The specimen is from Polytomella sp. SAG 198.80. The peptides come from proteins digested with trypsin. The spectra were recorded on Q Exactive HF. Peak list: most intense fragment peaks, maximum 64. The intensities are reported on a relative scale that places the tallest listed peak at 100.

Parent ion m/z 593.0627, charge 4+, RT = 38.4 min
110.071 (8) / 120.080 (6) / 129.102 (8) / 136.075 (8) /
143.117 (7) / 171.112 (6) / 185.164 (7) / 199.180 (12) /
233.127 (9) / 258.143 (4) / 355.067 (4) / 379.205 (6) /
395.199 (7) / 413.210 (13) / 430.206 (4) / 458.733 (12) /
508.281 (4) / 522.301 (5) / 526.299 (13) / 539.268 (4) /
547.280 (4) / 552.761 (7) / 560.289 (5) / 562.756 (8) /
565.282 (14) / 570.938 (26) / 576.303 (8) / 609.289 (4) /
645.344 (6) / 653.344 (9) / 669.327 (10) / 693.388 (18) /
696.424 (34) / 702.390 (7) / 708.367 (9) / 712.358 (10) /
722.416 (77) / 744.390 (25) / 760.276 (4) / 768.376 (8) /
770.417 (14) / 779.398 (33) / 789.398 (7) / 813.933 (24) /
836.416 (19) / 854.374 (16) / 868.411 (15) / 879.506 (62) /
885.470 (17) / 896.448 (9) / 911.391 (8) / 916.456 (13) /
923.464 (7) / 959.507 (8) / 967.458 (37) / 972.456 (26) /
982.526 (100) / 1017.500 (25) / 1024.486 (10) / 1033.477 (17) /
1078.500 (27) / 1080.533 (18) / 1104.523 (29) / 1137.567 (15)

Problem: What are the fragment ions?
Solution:
110.071 → imm. H
129.102 → y1-18
136.075 → imm. Y
143.117 → a2
171.112 → b2
258.143 → y2-18
395.199 → y3-18
413.210 → y3
508.281 → y4-18
526.299 → y4
560.289 → b11-18^2
693.388 → y12-17^2
722.416 → y6
770.417 → y13^2
813.933 → y14^2
885.470 → y7
967.458 → b9
982.526 → y8
1024.486 → b10
1137.567 → b11

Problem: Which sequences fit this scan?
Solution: LGIADC[Carbamidomethyl]LSHGLLHPYPVLHEK (0.99)

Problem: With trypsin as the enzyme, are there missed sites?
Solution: It has none.

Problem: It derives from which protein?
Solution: Peptidase M24 domain-containing protein (PPAR00522_LOCUS16240, A0A7S0V915, Polytomella parva), residues 298 to 318.

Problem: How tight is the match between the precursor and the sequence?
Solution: Theoretical m/z = 593.0663, thus error = -6.1 ppm.

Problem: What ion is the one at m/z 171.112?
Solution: m/z 171.112 is identified as b2, representing the first 2 residues (LG), charge 1+.